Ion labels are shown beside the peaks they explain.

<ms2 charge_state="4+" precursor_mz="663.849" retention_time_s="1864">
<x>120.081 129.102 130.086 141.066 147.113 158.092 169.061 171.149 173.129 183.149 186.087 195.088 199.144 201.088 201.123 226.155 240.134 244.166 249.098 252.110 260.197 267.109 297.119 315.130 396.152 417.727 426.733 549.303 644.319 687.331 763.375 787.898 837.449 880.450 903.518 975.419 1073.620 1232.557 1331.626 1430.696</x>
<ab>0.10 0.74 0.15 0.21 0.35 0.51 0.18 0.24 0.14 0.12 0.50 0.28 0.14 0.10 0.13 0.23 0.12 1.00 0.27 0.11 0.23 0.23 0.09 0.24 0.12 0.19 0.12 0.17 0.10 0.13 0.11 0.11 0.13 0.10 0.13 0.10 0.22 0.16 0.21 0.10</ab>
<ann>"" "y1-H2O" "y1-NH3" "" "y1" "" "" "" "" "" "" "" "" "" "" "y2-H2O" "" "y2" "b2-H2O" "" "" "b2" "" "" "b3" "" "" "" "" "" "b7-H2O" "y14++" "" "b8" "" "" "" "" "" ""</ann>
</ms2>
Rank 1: EHEGKTVVVVGTVTDDNRMLEVPK
Conf.: probable
Molecular formula: C113H190N32O39S
Calculated monoisotopic mass: 2651.3589 Da
Matched intensity: 40%
Cleavages seen: 6 of 23
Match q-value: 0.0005

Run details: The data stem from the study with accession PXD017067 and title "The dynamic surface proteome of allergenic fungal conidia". Live conidia washed in ammonium bicarbonate, shaved with trypsin for 5 min, filtered and dried; secreted proteins purified by C4 SPE and digested. Nano-RSLC C18 reversed-phase, Q Exactive Plus/HF, positive mode, Top10 DDA with HCD. Experimental condition: organism: Alternaria alternata; material: resting conidia. Digestion of the proteins employed trypsin.